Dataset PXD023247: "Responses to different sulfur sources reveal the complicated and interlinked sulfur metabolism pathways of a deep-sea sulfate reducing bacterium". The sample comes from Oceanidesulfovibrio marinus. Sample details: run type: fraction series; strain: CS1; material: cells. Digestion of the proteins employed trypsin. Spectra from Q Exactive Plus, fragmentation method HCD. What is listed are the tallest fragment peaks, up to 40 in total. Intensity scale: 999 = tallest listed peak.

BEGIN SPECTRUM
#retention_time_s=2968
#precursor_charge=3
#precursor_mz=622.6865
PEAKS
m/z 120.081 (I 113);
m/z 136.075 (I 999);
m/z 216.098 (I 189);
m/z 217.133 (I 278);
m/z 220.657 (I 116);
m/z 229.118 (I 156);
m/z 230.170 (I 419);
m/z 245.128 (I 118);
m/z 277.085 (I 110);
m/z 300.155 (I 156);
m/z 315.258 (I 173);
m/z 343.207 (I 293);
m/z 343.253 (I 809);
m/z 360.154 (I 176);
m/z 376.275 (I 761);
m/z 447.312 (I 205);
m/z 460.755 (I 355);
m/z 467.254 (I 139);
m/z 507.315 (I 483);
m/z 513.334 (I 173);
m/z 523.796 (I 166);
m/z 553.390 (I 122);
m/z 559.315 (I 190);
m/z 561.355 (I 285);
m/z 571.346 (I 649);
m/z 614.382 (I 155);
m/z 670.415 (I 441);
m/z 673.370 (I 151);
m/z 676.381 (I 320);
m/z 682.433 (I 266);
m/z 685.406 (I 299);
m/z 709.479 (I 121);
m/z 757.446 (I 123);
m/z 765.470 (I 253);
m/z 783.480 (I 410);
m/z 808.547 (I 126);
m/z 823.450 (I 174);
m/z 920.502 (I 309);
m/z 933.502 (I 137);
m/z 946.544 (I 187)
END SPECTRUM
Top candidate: (+229.16)-LPLETYPFDNAK(+229.16) (99%)
Calculated mass: 1865.0340 Da
Intensity explained: 61%
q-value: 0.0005
Protein's organism: Oceanidesulfovibrio marinus
Peak assignments:
376.275 → y1
447.312 → y2
561.355 → y3
676.381 → y4
823.450 → y5
920.502 → y6
460.755 → y6++
343.253 → b1
553.390 → b3
682.433 → b4
783.480 → b5
946.544 → b6
765.470 → b5-H2O
315.258 → a1
217.133 → int PF-CO
245.128 → int PF
360.154 → int PFD
120.081 → immonium F
136.075 → immonium Y
230.170 → intact tag
Probably mixed in: (+229.16)-IPMVSQGSIDLAIATM(+15.99)THK(+229.16) (4+, m/z 622.60): y2 513.334, b3 571.346, y3 614.382, b4 670.415, b5 757.446, y6 933.502